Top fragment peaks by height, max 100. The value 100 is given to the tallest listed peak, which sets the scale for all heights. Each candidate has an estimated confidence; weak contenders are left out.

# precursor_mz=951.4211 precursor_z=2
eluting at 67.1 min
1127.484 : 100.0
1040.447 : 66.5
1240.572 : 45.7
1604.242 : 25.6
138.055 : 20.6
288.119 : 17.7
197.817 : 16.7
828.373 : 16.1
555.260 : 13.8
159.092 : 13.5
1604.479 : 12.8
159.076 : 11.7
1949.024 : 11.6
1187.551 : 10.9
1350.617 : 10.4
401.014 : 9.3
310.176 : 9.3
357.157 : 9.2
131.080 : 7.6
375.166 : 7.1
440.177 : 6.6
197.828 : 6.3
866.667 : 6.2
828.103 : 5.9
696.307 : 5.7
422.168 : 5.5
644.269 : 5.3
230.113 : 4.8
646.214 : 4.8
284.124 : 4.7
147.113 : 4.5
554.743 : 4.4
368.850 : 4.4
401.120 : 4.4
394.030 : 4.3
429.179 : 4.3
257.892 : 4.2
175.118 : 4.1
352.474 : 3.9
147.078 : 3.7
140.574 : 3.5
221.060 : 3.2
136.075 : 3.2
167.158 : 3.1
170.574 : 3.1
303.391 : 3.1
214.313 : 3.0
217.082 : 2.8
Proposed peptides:
#1 SAESTWLSPDAMANMYK - secure
PTMs: none
Chemical formula: C82H124N20O28S2
Theoretical neutral mass: 1900.8335 Da
Precursor mass error: -3.1 ppm
Intensity explained: 61%
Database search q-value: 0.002
Neutral mass: 1900.828 Da
Order taken from the database: S1-A2, S4-W6, P9-D10, A11-A13, N14-M15
Identified fragments: 1127.484 = y10+ | 1040.447 = y9+ | 1240.572 = y11+ | 288.119 = b3+ | 828.373 = y7+ | 555.260 = y4+ | 159.092 = immonium W | 159.076 = b2+ | 310.176 = y2+ | 357.157 = int. STW-H2O | 131.080 = a2+ | 375.166 = int. STW | 644.269 = b6-H2O+ | 284.124 = int. PDA | 147.113 = y1+ | 136.075 = immonium Y | 217.082 = int. ES

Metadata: This sample is of Schistosoma mansoni origin. Experimental condition: material: esophageal fragment of adult worm; time: adult, 45 days after mouse infection. The protein sample was treated with trypsin for digestion. These spectra were measured on Q Exactive HF.